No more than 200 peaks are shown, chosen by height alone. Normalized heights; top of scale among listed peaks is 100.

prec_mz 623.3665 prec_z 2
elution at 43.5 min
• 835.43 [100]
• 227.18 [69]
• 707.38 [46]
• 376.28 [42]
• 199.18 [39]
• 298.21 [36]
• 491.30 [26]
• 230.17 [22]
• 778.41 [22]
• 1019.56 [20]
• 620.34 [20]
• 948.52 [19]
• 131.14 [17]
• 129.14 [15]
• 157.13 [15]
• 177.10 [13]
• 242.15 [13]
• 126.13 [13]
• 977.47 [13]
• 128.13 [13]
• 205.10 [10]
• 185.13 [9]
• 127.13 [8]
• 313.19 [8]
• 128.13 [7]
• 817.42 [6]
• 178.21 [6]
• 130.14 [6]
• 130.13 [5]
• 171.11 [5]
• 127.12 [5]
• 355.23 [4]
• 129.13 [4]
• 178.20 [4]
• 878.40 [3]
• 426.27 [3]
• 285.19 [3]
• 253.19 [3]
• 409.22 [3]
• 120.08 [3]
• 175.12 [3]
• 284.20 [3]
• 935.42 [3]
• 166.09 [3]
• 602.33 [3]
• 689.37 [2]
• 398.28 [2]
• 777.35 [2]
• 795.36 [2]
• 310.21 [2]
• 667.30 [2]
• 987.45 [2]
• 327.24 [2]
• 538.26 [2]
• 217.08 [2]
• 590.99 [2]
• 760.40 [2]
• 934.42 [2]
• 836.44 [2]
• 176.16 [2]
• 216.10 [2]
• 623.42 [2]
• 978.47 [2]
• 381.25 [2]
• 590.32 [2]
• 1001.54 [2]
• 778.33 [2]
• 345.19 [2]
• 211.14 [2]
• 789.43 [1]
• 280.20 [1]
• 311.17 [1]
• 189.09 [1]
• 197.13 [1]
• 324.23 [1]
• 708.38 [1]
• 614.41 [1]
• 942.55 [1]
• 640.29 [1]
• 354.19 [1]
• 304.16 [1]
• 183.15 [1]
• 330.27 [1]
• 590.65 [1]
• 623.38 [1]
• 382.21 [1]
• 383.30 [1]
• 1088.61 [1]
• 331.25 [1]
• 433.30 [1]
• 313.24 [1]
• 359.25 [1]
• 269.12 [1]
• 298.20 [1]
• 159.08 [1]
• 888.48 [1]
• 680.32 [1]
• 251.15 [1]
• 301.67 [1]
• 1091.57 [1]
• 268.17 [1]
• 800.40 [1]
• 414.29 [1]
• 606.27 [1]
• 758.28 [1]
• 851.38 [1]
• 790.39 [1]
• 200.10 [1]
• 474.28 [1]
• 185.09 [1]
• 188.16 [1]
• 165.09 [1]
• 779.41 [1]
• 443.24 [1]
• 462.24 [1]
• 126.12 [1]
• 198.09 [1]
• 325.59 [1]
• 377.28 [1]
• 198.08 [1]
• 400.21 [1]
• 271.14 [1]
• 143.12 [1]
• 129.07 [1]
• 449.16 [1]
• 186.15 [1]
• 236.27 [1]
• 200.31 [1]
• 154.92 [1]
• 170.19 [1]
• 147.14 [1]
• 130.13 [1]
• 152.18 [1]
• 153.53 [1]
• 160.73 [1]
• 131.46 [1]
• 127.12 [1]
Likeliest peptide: LALGGLTEDK(tmt) (confidence 0.50) or LALGLGTEDK(tmt) (confidence 0.45)
Assignments, assuming the first: 126.12 (reporter), 126.13 (reporter), 127.12 (reporter), 127.12 (reporter), 127.13 (reporter), 128.13 (reporter), 128.13 (reporter), 129.13 (reporter), 129.14 (reporter), 130.13 (reporter), 130.13 (reporter), 130.14 (reporter), 131.14 (reporter), 157.13 (a2), 185.13 (b2), 230.17 (cleaved tag), 242.15 (int. ALG), 280.20 (b3-H2O), 298.21 (b3), 327.24 (a4), 355.23 (b4), 359.25 (y1-NH3), 376.28 (y1), 377.28 (y1 M+1), 474.28 (y2-NH3), 491.30 (y2), 602.33 (y3-H2O), 620.34 (y3), 948.52 (y7)

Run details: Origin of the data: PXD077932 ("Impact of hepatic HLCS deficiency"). Source species: Mus musculus. Sample details: run type: fraction series; material: liver; genotype: Hlcs floxed; time: 24 h fasted; tmt mix: eGFP-injected control and iCre-injected Hlcs liver knockout; fraction: 14. Enzyme used for proteolysis: trypsin. The instrument was Orbitrap Fusion Lumos, and the fragmentation method was HCD.